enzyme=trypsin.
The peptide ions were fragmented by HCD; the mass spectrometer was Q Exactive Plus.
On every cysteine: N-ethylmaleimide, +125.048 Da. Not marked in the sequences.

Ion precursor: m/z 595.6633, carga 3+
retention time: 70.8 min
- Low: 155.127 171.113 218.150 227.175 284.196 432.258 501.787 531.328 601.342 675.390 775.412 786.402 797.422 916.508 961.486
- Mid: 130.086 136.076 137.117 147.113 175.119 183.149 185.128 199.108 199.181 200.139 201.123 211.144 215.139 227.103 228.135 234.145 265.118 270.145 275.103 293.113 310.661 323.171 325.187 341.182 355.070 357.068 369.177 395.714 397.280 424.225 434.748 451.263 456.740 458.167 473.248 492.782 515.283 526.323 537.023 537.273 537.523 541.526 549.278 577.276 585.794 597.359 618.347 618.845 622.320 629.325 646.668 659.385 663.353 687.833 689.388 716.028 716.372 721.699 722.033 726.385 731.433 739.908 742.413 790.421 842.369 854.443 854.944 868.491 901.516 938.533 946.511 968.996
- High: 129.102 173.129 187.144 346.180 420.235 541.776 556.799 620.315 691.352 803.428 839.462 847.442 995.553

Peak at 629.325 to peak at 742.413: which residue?
Observed difference: 113.088. Matching residue: leucine or isoleucine (L/I). Residue mass: 113.084.

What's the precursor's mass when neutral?
With 1.00728 as the proton mass, (m/z − 1.00728) × 3 = 1783.968 Da.

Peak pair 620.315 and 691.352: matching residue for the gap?
The gap is 71.037, which matches alanine (A), residue mass 71.037.

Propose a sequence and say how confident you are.
HVSPAGAAVGVPLNPAQ(+0.98)AK (95%)

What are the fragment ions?
147.113 → y1
218.150 → y2
515.283 → y5
629.325 → y6
742.413 → y7
839.462 → y8
420.235 → y8^2+
938.533 → y9
995.553 → y10
618.845 → y13^2+
549.278 → b6
620.315 → b7
310.661 → b7^2+
691.352 → b8
346.180 → b8^2+
790.421 → b9
395.714 → b9^2+
847.442 → b10
424.225 → b10^2+
946.511 → b11
129.102 → y1-18
130.086 → y1-17
200.139 → y2-18
201.123 → y2-17
775.412 → b17-18^2+
663.353 → a8
228.135 → int(AVG)
325.187 → int(PLN)
369.177 → int(PAQ(+0.98)A)
622.320 → int(PLNPAQ(+0.98))

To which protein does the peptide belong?
Bifunctional purine biosynthesis protein ATIC (BEST:GH11240, Q9VC18), residues 265 to 283 (other genes whose proteins hold it: 1).

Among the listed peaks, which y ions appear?
y1, y2, y5, y6, y7, y8, y9, y10 and y13.